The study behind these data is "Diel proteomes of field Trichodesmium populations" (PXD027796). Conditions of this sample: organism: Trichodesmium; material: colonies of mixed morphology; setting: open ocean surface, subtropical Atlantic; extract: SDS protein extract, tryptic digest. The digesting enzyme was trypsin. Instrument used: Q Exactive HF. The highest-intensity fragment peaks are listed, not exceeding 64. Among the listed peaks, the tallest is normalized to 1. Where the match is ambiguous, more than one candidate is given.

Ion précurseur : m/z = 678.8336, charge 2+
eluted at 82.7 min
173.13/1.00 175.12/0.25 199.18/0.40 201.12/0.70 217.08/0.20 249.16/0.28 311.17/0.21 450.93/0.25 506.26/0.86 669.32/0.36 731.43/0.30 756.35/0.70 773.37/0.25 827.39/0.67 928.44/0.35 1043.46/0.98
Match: LSIDTASYGTNSK (0.99)
Modified residues: none | Molecular formula: C57H93N15O23 | Monoisotopic mass: 1355.6569 Da | Precursor error: -3.1 ppm | Bonds covered: 7 of 12 | Precursor neutral mass: 1355.653 Da | Residues whose order the peaks leave open: L1-S2, G9-K13
Annotation: a2 (173.13); y10 (1043.46); y5 (506.26); b2 (201.12); y7 (756.35); y8 (827.39); y6 (669.32); y9 (928.44); int. DT (217.08)